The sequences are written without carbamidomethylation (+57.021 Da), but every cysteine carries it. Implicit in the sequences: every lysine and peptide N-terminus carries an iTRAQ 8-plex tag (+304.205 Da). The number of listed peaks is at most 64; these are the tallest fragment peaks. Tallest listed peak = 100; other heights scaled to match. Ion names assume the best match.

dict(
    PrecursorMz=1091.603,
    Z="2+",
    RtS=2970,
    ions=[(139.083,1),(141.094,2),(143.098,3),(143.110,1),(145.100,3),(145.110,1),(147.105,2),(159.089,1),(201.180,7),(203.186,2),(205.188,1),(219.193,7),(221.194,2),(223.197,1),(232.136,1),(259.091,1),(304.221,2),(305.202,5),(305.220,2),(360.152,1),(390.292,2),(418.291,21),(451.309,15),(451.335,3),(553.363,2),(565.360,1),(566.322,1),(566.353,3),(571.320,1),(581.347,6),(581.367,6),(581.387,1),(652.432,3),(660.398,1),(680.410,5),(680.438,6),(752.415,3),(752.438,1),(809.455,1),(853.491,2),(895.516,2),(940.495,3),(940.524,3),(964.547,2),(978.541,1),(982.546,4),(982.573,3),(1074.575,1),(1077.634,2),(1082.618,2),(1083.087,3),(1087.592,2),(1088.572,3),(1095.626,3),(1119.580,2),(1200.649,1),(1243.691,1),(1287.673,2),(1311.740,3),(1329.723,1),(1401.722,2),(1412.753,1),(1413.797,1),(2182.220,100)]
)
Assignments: 451.309 -> y1+ +K, 566.353 -> y2+ +D, 752.415 -> y3+ +W, 940.495 -> y5+ +ST, 1087.592 -> y6+ +F, 1200.649 -> y7+ +L, 1287.673 -> y8+ +S, 1401.722 -> y9+ +N, 418.291 -> b1+ +L, 581.367 -> b2+ +Y, 680.438 -> b3+ +V, 895.516 -> b5+ +TN, 982.546 -> b6+ +S, 1095.626 -> b7+ +L, 1329.723 -> b9+ +FS, 964.547 -> b6-H2O+, 1077.634 -> b7-H2O+, 1311.740 -> b9-H2O+, 1412.753 -> b10-H2O+, 390.292 -> a1+, 553.363 -> a2+, 652.432 -> a3+, 1082.618 -> precursor-H2O++, 1083.087 -> precursor-NH3++, 159.089 -> Imm-W
Best candidate: LYVTNSLFSTWDK
Est. probability: 99%
Next best: none close
Formula: C88[13C]14H156N22[15N]2O28
Bonds covered: 12 of 12
Measured neutral mass: 2181.191 Da

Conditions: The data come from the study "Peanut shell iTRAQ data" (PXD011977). Taxon: Arachis hypogaea. Sample conditions: run type: fraction series; material: shell; extract: high-pH reversed-phase peptide fraction; itraq channels: mixed treatment conditions. The protease here was trypsin. These spectra were measured on TripleTOF 5600.